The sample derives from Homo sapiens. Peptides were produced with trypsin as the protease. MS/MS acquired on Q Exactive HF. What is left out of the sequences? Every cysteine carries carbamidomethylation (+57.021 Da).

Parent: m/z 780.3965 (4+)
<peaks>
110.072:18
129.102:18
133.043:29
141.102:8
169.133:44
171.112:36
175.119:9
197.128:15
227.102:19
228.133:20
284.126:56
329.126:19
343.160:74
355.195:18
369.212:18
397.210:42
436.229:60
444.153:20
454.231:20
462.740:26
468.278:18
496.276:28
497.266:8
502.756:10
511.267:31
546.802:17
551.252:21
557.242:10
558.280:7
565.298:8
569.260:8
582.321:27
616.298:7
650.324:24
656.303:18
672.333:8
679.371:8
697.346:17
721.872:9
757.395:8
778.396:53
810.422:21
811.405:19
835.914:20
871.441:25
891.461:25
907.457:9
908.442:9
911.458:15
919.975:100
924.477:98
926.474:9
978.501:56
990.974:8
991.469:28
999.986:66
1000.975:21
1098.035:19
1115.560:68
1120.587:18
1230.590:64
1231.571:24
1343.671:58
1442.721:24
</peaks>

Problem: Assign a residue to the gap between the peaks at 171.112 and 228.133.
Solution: The residue matching the gap of 57.021 is glycine (G), residue mass 57.021.

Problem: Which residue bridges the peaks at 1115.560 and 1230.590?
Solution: The gap comes to 115.030. The residue that fits is aspartate (D), residue mass 115.027.

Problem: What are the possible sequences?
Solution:
- LGGDPEKINPVCPADLVIDHSIQVDFNR 99%

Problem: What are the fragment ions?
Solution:
mz,ion
110.072,Imm-H
133.043,Imm-C(cam)
169.133,internal PV-CO
171.112,b2
175.119,y1
197.128,internal PV
227.102,internal PE
228.133,b3
284.126,internal PAD
329.126,internal CPA
343.160,b4
355.195,internal PEK
397.210,b8-NH3²⁺
436.229,y3
444.153,internal CPAD
454.231,b9-NH3²⁺
462.740,b9²⁺
468.278,internal PEKI
496.276,internal PADLV
502.756,b10-NH3²⁺
511.267,b10²⁺
551.252,y4
558.280,y9²⁺
569.260,b6
582.321,internal PEKIN
650.324,y5
672.333,y11²⁺
679.371,internal PEKINP
697.346,b7
721.872,y12²⁺
778.396,y6
810.422,b8
835.914,y14²⁺
871.441,y15²⁺
891.461,y7
907.457,b9-NH3
911.458,y16-NH3²⁺
919.975,y16²⁺
924.477,b9
978.501,y8
990.974,y17-H2O²⁺
991.469,y17-NH3²⁺
999.986,y17²⁺
1098.035,y19²⁺
1115.560,y9
1120.587,b11
1230.590,y10
1343.671,y11
1442.721,y12

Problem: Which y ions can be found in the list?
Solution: y1, y3, y4, y5, y6, y7, y8, y9, y10, y11, y12, y14, y15, y16, y17 and y19.

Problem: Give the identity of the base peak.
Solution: m/z 919.975 represents y16²⁺, namely the last 16 residues (PADLVIDHSIQVDFNR), charge 2+.